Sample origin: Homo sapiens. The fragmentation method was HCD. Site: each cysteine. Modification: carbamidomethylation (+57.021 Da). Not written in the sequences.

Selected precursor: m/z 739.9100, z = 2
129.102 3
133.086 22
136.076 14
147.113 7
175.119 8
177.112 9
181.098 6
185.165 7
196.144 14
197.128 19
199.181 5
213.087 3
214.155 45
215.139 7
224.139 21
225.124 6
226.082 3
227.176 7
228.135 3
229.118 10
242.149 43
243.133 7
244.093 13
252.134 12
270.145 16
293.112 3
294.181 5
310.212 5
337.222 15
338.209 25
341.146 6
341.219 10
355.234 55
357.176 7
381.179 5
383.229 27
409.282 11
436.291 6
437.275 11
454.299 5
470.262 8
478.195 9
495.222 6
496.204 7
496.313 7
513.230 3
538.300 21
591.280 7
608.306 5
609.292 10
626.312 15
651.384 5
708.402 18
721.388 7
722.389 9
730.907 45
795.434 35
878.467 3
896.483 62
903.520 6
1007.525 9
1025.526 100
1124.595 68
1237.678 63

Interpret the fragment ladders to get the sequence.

Precursor neutral mass is 1477.805 Da (m/z 739.9100, charge state 2+).

The y series goes from the C-terminus, and its starting value is water plus a proton (19.018):
y1 175.119: +156.101 = R
y? 538.300: +363.181 = an unassigned stretch
y? 651.384: +113.084 = L/I
y? 708.402: +57.018 = G
y? 795.434: +87.032 = S
y? 896.483: +101.049 = T
y? 1025.526: +129.043 = E
y? 1124.595: +99.069 = V
y? 1237.678: +113.083 = L/I
Last y ion to whole peptide (MH+): 241.13 = tentatively L/I + Q, order unknown

b ions read from the N-terminal end; the starting point is a proton (1.007):
b2 242.149: +241.142 = tentatively L/I + Q, order unknown
b3 355.234: +113.085 = L/I
b4 454.299: +99.065 = V

What the steps support is <gap 241.142>LVETSGL<gap 363.181>R; they leave the rest open. Mass does not tell L from I, so L stands for either.

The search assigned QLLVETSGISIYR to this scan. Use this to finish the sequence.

QL weighs 241.143, for the gap of 241.142.
SIY weighs 363.179, for the gap of 363.181.
Whole peptide: calculated 1477.814 Da, measured 1477.805.

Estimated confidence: high, 90%
Ions assigned:
| m/z | ion |
|---|---|
| 175.119 | y1 |
| 538.300 | y4 |
| 651.384 | y5 |
| 708.402 | y6 |
| 795.434 | y7 |
| 896.483 | y8 |
| 1025.526 | y9 |
| 1124.595 | y10 |
| 1237.678 | y11 |
| 242.149 | b2 |
| 355.234 | b3 |
| 454.299 | b4 |
| 878.467 | y8-H2O |
| 1007.525 | y9-H2O |
| 224.139 | b2-H2O |
| 225.124 | b2-NH3 |
| 337.222 | b3-H2O |
| 338.209 | b3-NH3 |
| 436.291 | b4-H2O |
| 437.275 | b4-NH3 |
| 214.155 | a2 |
| 730.907 | p-H2O²⁺ |
| 199.181 | internal LL-CO |
| 227.176 | internal LL |
| 229.118 | internal VE |
| 136.076 | Imm-Y |